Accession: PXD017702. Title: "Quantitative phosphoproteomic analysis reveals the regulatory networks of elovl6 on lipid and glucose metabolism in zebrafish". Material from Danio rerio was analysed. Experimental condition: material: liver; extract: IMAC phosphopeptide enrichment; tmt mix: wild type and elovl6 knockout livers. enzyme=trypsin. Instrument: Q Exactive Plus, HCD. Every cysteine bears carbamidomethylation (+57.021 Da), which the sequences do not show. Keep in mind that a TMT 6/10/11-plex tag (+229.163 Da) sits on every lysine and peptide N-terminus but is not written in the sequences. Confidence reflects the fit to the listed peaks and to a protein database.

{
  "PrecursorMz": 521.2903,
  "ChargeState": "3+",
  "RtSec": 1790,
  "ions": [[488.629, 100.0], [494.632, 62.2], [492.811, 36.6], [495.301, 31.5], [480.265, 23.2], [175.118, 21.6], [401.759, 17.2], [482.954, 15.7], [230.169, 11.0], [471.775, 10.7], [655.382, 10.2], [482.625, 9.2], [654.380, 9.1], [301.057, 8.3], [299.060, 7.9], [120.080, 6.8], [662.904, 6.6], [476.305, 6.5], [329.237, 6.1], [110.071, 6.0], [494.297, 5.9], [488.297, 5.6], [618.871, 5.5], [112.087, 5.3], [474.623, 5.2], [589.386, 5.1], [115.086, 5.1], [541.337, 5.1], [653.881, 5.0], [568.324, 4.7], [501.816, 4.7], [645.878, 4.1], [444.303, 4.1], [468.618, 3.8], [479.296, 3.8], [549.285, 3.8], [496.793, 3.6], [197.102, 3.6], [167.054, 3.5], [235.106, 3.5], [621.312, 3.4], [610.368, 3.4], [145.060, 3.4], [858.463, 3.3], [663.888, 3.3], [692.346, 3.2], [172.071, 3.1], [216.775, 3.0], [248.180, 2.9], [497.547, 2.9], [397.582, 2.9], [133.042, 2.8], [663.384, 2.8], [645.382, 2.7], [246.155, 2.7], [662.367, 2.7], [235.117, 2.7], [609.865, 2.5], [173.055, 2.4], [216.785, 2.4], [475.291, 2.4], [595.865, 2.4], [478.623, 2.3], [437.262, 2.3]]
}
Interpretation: VFIGRLS(ph)PHAR (99%)
Modifications: phosphorylation on S7
Formula: C65[13C]4H114N20[15N]O18P
Calculated monoisotopic mass: 1560.8493 Da
Bond coverage: 7 of 10
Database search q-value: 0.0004
Order not fixed by the main ion series: G4-R5, L6-S7, P8-H9
Peak assignments:
- imm. H, 110.07
- imm. R-NH3, 112.09
- imm. F, 120.08
- y1+, 175.12
- intact tag, 230.17
- PH internal, 235.12
- y2+, 246.16
- b1+, 329.24
- b5++, 401.76
- b2+, 476.31
- y4+, 480.27
- precursor-H3PO4+++, 488.63
- b7-H3PO4++, 492.81
- b8-H3PO4++, 541.34
- y5-H3PO4+, 549.29
- y10-H3PO4++, 568.32
- b3+, 589.39
- b9-H3PO4++, 609.87
- b9-H3PO4++ isotope, 610.37
- b10-H3PO4++, 645.38
- b10-H3PO4++ isotope, 645.88
- y6-H3PO4+, 662.37